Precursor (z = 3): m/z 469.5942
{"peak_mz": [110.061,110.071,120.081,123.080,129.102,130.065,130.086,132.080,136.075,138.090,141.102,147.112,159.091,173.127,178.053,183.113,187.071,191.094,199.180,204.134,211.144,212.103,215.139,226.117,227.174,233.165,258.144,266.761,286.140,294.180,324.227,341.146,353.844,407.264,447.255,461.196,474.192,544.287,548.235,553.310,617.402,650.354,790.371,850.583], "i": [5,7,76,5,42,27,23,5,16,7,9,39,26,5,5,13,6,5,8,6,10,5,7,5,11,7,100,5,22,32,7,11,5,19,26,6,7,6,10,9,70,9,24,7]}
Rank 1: D[Carbamidomethyl]LFDKNPLLFK
Conf.: 35%
Alternatives: [Carbamidomethyl]-DLFDKNPLLFK (prob. 35%)
Same sequence; the site is what is uncertain.
Precursor neutral mass: 1405.761 Da
What each peak is, assuming the first:
  147.112 y1+ +K
  294.180 y2+ +F
  407.264 y3+ +L
  204.134 y3++
  617.402 y5+ +PL
  286.140 b2+ +D[Carbamidomethyl]L
  548.235 b4+ +FD
  790.371 b6+ +KN
  129.102 y1-H2O+
  130.086 y1-NH3+
  258.144 a2+
  199.180 int LL-CO
  211.144 int PL
  212.103 int NP
  227.174 int LL
  324.227 int PLL
  120.081 F immonium

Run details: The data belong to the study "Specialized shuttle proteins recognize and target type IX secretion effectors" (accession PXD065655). This sample is of Flavobacterium johnsoniae origin. The sample: strain: CJ1827 (streptomycin-resistant derivative of ATCC 17061); material: cell lysate; medium: Casitone Yeast Extract (CYE); extract: anti-GFP co-immunoprecipitation after DSSO cross-linking. Protease: trypsin. Data acquired on Q Exactive Plus. The peak lists were processed by MaxQuant, which moves fragments of known charge to their 1+ m/z.